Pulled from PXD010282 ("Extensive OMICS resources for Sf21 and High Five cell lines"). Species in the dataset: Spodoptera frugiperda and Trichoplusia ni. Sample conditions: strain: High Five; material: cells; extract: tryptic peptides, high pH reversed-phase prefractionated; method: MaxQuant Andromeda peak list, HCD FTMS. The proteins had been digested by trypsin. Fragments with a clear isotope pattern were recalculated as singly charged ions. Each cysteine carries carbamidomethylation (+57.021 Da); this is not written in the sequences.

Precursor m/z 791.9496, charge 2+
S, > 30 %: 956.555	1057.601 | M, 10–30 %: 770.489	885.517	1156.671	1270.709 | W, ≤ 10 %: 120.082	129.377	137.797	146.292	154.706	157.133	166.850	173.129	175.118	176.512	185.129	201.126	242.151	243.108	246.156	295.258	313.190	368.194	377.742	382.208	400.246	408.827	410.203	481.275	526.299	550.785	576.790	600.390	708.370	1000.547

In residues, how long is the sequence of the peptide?
It has 16 residues.

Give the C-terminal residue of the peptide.
It is arginine (R).

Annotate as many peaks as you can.
175.12 is y1 +R; 246.16 is y2 +A; 600.39 is y5 +QLI; 770.49 is y7 +AV; 885.52 is y8 +D; 956.56 is y9 +A; 1057.60 is y10 +T; 1156.67 is y11 +V; 1270.71 is y12 +N; 185.13 is b2 +LA; 242.15 is b3 +G; 313.19 is b4 +A; 526.30 is b6 +NV; 410.20 is b5-NH3; 157.13 is a2; 173.13 is int VT-CO; 201.13 is int VT; 243.11 is int GAN

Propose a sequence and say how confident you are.
LAGANVTADAVQLIAR
Confidence in the match: secure, 99%

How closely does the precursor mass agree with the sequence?
The m/z should be 791.9492 in theory, so the error is +0.5 ppm.

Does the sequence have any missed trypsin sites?
No missed sites.

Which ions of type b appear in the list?
b2, b3, b4 and b6.